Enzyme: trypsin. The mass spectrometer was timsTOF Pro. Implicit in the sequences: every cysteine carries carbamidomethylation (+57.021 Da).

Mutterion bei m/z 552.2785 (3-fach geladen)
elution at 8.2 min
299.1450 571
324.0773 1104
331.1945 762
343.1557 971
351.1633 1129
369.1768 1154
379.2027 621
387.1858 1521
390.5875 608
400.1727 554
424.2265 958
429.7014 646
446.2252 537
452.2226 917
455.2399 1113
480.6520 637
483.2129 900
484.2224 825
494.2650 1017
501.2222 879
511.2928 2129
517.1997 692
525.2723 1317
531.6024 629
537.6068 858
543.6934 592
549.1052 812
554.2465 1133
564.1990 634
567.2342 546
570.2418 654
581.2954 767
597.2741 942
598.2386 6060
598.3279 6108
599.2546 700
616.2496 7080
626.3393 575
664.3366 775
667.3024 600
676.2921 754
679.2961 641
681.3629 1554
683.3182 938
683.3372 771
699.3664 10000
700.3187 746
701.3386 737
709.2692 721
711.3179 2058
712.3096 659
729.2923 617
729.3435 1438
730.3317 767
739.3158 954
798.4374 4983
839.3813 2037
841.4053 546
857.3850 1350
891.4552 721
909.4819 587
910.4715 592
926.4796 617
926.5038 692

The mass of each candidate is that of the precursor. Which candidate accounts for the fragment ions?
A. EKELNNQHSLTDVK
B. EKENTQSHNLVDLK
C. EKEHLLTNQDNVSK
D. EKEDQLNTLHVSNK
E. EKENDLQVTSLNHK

Answer: E, EKENDLQVTSLNHK. Series b and y, matched ions: 2 for A, 4 for B, 2 for C, 4 for D and 10 for E.

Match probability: 99%
Marked peaks: 343.1557 int. NDL | 369.1768 b3-18 | 387.1858 b3 | 452.2226 int. SLNH | 455.2399 y8-17^2+ | 483.2129 b4-18 | 494.2650 y4-17 | 501.2222 b4 | 511.2928 y4 | 581.2954 y5-17 | 598.2386 b5-18 | 598.3279 y5 | 616.2496 b5 | 681.3629 y6-18 | 699.3664 y6 | 701.3386 a6 | 711.3179 b6-18 | 712.3096 b6-17 | 729.3435 b6 | 798.4374 y7 | 839.3813 b7-18 | 857.3850 b7 | 909.4819 y8-17 | 926.5038 y8